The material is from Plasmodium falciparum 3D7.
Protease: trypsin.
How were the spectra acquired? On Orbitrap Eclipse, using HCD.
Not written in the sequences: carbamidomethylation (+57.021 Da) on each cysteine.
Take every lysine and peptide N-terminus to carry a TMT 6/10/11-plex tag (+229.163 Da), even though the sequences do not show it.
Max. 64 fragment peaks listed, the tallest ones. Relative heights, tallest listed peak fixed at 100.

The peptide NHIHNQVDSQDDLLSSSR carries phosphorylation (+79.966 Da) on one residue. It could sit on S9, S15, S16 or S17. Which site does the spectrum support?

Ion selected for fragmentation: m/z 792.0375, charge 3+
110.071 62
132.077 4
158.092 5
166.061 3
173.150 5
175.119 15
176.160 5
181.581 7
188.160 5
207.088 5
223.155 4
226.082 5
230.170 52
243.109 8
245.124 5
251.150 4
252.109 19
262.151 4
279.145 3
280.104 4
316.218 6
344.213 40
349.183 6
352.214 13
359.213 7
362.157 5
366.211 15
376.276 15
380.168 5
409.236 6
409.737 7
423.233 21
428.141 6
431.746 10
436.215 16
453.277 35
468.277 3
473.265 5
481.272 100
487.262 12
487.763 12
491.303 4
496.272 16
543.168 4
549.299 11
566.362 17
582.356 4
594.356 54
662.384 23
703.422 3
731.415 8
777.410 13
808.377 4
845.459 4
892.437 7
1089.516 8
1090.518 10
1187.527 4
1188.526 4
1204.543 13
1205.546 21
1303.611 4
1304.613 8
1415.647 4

ion(s): y4 at 436.215, y6 at 662.384 and y7 at 777.410 | fits: S9 | does not fit: S15. Fits S9, not S16: y4 at 436.215, y6 at 662.384 and y7 at 777.410. There is a fit between y4 at 436.215, y6 at 662.384 and y7 at 777.410 and S9, and none between y4 at 436.215, y6 at 662.384 and y7 at 777.410 and S17. site: S9 | peptide: NHIHNQVDS(+79.97)QDDLLSSSR.

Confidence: secure
Interpreted peaks:
m/z 110.071: immonium H
m/z 158.092: y1-NH3
m/z 175.119: y1
m/z 223.155: internal HI-CO
m/z 230.170: whole tag
m/z 243.109: internal NQ
m/z 245.124: y2-NH3
m/z 251.150: internal HI
m/z 252.109: internal HN
m/z 262.151: y2
m/z 316.218: a1
m/z 344.213: b1
m/z 349.183: y3
m/z 366.211: b4++
m/z 380.168: internal HNQ
m/z 423.233: b5++
m/z 436.215: y4
m/z 453.277: a2
m/z 481.272: b2
m/z 487.262: b6++
m/z 487.763: b6++ iso1
m/z 549.299: y5
m/z 566.362: a3
m/z 594.356: b3
m/z 662.384: y6
m/z 703.422: a4
m/z 731.415: b4
m/z 777.410: y7
m/z 845.459: b5
m/z 892.437: y8
m/z 1089.516: y10-H3PO4
m/z 1090.518: y10-H3PO4 iso1
m/z 1204.543: y11-H3PO4
m/z 1303.611: y12-H3PO4